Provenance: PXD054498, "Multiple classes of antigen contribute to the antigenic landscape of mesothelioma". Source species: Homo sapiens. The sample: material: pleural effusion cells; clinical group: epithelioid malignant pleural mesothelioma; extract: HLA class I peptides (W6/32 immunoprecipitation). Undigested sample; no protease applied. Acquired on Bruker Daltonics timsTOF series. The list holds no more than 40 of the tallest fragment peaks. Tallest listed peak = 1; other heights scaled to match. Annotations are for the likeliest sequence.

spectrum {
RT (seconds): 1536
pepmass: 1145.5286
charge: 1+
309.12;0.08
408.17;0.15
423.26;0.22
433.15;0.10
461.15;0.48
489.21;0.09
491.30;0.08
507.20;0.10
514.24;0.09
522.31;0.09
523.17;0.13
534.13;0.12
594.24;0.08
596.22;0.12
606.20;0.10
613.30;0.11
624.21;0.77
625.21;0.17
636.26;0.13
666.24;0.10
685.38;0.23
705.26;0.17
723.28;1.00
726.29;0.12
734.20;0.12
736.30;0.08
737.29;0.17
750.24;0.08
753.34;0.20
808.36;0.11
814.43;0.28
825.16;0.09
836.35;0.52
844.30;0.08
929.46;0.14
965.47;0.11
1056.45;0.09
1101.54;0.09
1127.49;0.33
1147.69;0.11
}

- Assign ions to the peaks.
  {"b6": 723.28, "b5": 624.21, "b7": 836.35, "b4": 461.15, "y6": 814.43, "y5": 685.38, "y3": 423.26, "b5 isotope": 625.21, "b6-H2O": 705.26, "y7": 929.46, "a5": 596.22, "a7": 808.36, "a4": 433.15, "b5-H2O": 606.20, "int DEYV": 507.20}

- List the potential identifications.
  * DTDEYVLKY, 99%

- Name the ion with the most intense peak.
  That peak, m/z 723.28, is b6: the first 6 residues (DTDEYV), charge 1+.

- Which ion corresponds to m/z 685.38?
  The ion y5 accounts for m/z 685.38: the last 5 residues (YVLKY), charge 1+.

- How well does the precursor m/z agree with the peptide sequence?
  Compared with the calculated m/z (1145.5361), the error amounts to -6.5 ppm.

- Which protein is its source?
  EF-hand domain-containing protein 1 (EFHC1, Q5JVL4), residues 507 to 515.